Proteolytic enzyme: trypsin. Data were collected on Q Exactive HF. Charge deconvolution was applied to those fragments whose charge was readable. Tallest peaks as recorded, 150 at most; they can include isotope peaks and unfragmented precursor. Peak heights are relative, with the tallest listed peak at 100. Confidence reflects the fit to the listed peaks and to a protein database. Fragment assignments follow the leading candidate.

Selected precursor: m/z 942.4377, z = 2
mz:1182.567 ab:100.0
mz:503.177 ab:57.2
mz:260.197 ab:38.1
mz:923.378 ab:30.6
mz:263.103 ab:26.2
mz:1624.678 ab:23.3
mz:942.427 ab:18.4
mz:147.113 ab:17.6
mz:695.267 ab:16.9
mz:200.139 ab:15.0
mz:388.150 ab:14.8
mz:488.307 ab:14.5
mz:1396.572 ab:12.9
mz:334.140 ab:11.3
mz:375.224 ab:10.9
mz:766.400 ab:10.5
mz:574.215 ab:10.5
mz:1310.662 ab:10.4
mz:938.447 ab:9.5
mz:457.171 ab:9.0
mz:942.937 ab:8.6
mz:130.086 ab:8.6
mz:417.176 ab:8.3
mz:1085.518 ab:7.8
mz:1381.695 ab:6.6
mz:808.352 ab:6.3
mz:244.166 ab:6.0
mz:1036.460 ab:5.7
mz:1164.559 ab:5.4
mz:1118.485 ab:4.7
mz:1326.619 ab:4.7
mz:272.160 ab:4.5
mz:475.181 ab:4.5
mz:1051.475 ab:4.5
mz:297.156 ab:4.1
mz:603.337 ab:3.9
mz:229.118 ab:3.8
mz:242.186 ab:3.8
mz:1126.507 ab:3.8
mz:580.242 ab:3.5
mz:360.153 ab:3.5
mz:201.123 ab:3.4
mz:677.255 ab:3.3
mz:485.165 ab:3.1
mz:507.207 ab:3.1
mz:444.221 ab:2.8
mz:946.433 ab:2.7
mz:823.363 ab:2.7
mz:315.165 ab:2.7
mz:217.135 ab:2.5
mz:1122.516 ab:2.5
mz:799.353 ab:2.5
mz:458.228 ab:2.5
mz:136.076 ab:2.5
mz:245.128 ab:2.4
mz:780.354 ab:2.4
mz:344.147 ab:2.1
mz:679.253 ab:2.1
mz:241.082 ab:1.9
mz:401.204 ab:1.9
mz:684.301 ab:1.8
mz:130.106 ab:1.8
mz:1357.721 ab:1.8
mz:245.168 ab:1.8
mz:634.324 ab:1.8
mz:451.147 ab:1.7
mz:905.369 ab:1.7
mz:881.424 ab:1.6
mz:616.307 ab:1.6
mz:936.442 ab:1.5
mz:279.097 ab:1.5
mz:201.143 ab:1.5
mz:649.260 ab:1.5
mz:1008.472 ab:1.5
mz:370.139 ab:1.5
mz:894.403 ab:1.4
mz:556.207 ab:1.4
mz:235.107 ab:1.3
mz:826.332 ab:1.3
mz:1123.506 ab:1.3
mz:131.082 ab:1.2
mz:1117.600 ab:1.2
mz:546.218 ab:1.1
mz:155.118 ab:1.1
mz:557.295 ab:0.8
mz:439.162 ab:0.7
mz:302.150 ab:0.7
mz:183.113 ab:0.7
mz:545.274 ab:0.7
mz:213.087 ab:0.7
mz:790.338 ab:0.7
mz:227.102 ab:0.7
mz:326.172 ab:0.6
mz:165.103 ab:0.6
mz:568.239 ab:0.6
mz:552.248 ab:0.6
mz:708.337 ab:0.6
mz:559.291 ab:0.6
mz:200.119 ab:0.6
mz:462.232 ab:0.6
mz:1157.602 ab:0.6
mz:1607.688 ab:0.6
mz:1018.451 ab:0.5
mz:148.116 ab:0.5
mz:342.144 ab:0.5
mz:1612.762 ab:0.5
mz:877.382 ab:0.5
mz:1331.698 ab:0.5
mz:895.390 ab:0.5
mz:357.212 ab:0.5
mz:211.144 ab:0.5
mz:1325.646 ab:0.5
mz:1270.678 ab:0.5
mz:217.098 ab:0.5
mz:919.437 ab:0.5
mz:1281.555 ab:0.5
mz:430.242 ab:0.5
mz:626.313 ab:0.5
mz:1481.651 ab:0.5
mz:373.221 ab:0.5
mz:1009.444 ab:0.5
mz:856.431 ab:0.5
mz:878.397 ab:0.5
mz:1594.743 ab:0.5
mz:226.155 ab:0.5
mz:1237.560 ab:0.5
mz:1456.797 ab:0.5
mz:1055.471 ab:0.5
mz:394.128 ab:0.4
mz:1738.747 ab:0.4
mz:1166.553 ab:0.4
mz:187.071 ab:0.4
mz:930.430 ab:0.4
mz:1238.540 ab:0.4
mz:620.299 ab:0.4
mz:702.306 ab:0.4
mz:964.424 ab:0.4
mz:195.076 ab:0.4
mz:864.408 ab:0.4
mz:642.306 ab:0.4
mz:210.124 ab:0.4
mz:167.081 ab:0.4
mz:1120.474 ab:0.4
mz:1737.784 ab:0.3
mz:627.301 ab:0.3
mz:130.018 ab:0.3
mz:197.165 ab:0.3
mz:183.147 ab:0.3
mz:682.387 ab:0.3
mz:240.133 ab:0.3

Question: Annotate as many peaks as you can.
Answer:
y1 +K: 147.113
y2 +I: 260.197
y3 +D: 375.224
y4 +I: 488.307
y5 +D: 603.337
y6 +Y: 766.400
y7 +D: 881.424
y8 +G: 938.447
y9 +F: 1085.518
y10 +P: 1182.567
y11 +K: 1310.662
y12 +A: 1381.695
b2 +[Gln->pyro-Glu]-QE: 241.082
b3 +F: 388.150
b4 +D: 503.177
b5 +A: 574.215
b6 +K: 702.306
b8 +PF: 946.433
b10 +GD: 1118.485
b12 +YD: 1396.572
b14 +ID: 1624.678
y1-NH3: 130.086
y2-H2O: 242.186
y3-H2O: 357.212
y10-H2O: 1164.559
b3-H2O: 370.139
b4-H2O: 485.165
b5-H2O: 556.207
b6-H2O: 684.301
a2: 213.087
a3: 360.153
a4: 475.181
a5: 546.218
internal DA: 187.071
internal AK: 200.139
internal DI-CO: 201.123
internal PF-CO: 217.135
internal KP: 226.155
internal DI: 229.118
internal FD-CO: 235.107
internal PF: 245.128
internal FD: 263.103
internal DY: 279.097
internal PFG: 302.150
internal DAK: 315.165
internal FDA: 334.140
internal DID: 344.147
internal KPF: 373.221
internal DYD: 394.128
internal PFGD: 417.176
internal KPFG: 430.242
internal GDYD: 451.147
internal FDAK: 462.232
internal DYDI: 507.207
internal PFGDY: 580.242
internal PFGDYD: 695.267
imm(Y): 136.076
y1 isotope: 148.116
internal AK isotope: 201.143

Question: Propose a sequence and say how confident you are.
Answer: [Gln->pyro-Glu]-QEFDAKPFGDYDIDIK
Certainty: 99%
Competing matches: none found